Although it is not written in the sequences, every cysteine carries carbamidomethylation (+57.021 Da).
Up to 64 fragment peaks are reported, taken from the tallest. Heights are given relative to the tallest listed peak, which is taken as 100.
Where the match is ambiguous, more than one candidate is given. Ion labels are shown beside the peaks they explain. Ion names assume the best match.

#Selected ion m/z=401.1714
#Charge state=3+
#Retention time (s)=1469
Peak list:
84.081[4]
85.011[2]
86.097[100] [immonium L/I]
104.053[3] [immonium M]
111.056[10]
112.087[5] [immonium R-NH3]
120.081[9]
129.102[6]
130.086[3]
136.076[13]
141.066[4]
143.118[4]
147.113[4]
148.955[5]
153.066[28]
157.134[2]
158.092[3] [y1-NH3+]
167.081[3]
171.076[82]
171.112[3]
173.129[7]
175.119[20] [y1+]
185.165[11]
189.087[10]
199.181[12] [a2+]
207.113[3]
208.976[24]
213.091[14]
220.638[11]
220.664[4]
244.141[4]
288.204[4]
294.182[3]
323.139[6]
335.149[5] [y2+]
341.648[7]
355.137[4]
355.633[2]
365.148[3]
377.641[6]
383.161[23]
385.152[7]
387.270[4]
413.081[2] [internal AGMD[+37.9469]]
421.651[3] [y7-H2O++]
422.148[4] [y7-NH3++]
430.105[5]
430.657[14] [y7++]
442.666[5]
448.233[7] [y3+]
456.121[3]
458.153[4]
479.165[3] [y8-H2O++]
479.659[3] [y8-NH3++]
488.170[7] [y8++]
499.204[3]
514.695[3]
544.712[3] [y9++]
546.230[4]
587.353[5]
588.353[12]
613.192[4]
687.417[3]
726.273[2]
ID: LIDAGMDICR, carrying a calcium ion in place of two protons (+37.947 Da) at an undetermined site (very likely, 90%)
Protein match: Pyruvate kinase (PF3D7_0626800, C6KTA4)
Position in protein: 58-67
Taxon: Plasmodium falciparum
Neutral mass: 1200.492 Da

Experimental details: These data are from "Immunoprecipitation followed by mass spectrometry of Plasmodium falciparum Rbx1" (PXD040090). Sample: Plasmodium falciparum 3D7. The sample: treatment: Myc-Trap immunoprecipitation; extract: anti-Myc immunoprecipitate eluate. Protease for the digest: trypsin. Instrument: Q Exactive HF; fragmentation: HCD.